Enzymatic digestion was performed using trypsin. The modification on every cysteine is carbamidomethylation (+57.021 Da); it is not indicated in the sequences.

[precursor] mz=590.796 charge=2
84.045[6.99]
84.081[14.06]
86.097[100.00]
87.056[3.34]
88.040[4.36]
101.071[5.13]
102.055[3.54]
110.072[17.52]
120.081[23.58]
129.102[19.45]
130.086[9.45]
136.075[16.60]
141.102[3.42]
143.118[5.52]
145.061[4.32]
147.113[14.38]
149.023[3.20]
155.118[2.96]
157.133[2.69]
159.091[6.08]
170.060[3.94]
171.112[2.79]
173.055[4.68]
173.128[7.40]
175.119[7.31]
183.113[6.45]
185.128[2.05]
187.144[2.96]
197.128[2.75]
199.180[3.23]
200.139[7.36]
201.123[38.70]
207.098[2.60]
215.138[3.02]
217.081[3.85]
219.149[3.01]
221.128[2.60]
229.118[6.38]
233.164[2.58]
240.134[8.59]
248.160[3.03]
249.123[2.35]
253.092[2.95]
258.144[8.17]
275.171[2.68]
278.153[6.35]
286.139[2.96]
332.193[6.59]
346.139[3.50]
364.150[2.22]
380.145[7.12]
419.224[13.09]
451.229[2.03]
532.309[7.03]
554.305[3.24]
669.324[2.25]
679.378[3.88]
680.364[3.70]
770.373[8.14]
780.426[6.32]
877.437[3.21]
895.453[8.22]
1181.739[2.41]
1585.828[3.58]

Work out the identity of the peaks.
84.045: Q-NH3 immonium; 84.081: K-NH3 immonium; 86.097: L/I immonium; 88.040: a1+; 101.071: Q immonium; 120.081: F immonium; 129.102: y1-H2O+; 130.086: y1-NH3+; 143.118: internal GL-CO; 145.061: a2+; 147.113: y1+; 171.112: internal GL; 173.055: b2+; 173.128: internal LS-CO; 183.113: internal LS-H2O; 201.123: internal LS; 217.081: internal DT; 221.128: internal TF-CO; 229.118: internal LD; 249.123: internal TF; 258.144: a3+; 275.171: y2+; 286.139: b3+; 332.193: y3+; 346.139: internal DTF-H2O; 364.150: internal DTF; 419.224: y4+; 532.309: y5+; 679.378: y6+; 780.426: y7+; 877.437: y8-H2O+; 895.453: y8+

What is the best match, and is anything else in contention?
* N[Deamidated]GLDTFLSGQK: 98%

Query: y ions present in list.
y1, y2, y3, y4, y5, y6, y7 and y8.